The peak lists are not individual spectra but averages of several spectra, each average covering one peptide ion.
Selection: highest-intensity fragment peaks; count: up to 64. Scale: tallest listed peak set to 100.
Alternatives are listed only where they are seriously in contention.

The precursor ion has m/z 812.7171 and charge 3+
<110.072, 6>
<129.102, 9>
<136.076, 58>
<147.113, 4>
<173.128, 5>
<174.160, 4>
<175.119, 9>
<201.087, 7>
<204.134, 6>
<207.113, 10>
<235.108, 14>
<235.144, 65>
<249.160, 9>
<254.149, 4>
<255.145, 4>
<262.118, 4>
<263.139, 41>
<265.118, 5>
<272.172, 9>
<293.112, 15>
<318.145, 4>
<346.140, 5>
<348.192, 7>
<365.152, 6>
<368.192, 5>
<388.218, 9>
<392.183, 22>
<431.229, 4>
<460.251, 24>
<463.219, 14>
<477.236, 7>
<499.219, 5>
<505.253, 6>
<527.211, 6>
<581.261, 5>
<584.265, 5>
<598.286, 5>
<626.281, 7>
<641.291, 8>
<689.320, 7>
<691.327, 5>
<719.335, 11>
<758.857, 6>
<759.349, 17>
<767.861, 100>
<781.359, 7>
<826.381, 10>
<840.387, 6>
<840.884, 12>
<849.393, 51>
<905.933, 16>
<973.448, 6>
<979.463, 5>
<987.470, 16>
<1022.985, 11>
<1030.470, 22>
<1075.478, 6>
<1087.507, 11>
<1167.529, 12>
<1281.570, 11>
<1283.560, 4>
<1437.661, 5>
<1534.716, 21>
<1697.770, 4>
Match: VYEAYIYPGVNHGFHNDSTPR
Chance of being right: 99%
PTMs: none; Molecular formula: C111H154N30O33; Calculated mass: 2435.1295 Da; Share of listed intensity explained: 88%; Residues the ladder does not order: V1-Y2, G9-V10, N16-D17, S18-T19
Peak identities: 110.072 -> immonium H, 136.076 -> immonium Y, 175.119 -> y1, 201.087 -> internal EA, 207.113 -> internal AY-28, 235.108 -> internal AY, 235.144 -> a2, 254.149 -> internal PGV, 255.145 -> y2-17, 263.139 -> b2, 265.118 -> internal YE-28, 272.172 -> y2, 293.112 -> internal YE, 318.145 -> internal YPG, 348.192 -> internal AYI, 368.192 -> internal PGVN, 392.183 -> b3, 431.229 -> internal IYPG, 460.251 -> y4, 463.219 -> b4, 477.236 -> internal EAYI, 505.253 -> internal PGVNH, 527.211 -> internal YEAY, 584.265 -> y10^2+, 598.286 -> a5, 626.281 -> b5, 641.291 -> y11^2+, 689.320 -> y6, 719.335 -> y13^2+, 758.857 -> y14-18^2+, 759.349 -> y14-17^2+, 767.861 -> y14^2+, 826.381 -> y7, 840.387 -> y15-18^2+, 840.884 -> y15-17^2+, 849.393 -> y15^2+, 905.933 -> y16^2+, 973.448 -> y8, 987.470 -> y17^2+, 1022.985 -> y18^2+, 1030.470 -> y9, 1087.507 -> y19^2+, 1167.529 -> y10, 1281.570 -> y11, 1437.661 -> y13, 1534.716 -> y14, 1697.770 -> y15

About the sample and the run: The biological source of the sample is Escherichia coli. For these spectra the fragmentation method was HCD.